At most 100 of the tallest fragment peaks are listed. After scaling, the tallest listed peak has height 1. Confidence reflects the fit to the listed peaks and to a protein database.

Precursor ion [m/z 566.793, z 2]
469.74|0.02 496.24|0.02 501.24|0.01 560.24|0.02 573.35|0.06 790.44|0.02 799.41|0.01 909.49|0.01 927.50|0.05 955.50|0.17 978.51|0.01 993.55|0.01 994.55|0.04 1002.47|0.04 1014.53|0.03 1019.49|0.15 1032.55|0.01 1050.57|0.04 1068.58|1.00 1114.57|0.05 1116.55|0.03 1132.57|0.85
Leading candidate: IPSM[Oxidation]DRREL
Assignment confidence: 0.90
Calculated mass: 1131.5706 Da
Matched intensity: 50%
Cleavages seen: 3 of 8
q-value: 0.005
Protein's organism: Homo sapiens
Measured neutral mass: 1131.571 Da
Order not shown by the fragments: P2-D5, R6-E8
Annotation: 496.24 = b5-CH4SO; 501.24 = b8^2; 560.24 = b5; 573.35 = y4; 955.50 = y8-CH4SO; 1002.47 = y8-NH3; 1019.49 = y8; 1132.57 = precursor

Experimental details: Origin (species): Homo sapiens. Recorded for this sample: strain: C1R.B*07:02; material: B-lymphoblastoid cells; genotype: transfected with HLA-B*07:02; treatment: uninfected; extract: HLA class I peptides immunopurified with W6/32 antibody; fraction: pool 3. The peptides were not produced by a protease digestion step. Data were collected on Q Exactive.